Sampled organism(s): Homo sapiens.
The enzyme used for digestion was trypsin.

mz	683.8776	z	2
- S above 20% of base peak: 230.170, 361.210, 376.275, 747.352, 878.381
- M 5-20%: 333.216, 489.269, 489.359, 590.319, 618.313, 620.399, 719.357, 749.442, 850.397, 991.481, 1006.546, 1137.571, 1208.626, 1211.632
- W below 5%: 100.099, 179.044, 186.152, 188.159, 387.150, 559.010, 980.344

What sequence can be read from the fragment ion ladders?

Charge 2+ and m/z 683.8776 put the neutral mass of the precursor at 1365.741 Da.

y ions, from the C-terminus, starting at water plus a proton (19.018):
y1 376.275: +357.257 = K(+229.16)
y2 489.359: +113.084 = L/I
y3 620.399: +131.040 = M
y4 749.442: +129.043 = E
y6 1006.546: +257.104 = a mass that would fit A + W, or E + Q
Delta mass, final y ion to intact peptide (MH+): 360.20 = M with the terminal +229.16

b series from the N-terminal end, starting value H+ (1.007):
b1 361.210: +360.203 = M with the terminal +229.16
b2 489.269: +128.059 = Q
b3 618.313: +129.044 = E
b4 747.352: +129.039 = E
b6 991.481: +244.129 = a mass that would fit F + P, or L/I + M
Interval from the last b ion to the full peptide (MH+ less H2O): 357.26 = K(+229.16)

Match = [TMT6plex]-MQEEMIK[TMT6plex], mass (calc.) = 1365.740 Da. The masses do not tell L from I, so that choice is not read from the ladders.

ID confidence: near certain
Ion assignments:
376.275: y1
489.359: y2
620.399: y3
749.442: y4
1006.546: y6
361.210: b1
489.269: b2
618.313: b3
747.352: b4
991.481: b6
333.216: a1
590.319: a3
719.357: a4
387.150: int(QEE)
230.170: tag ion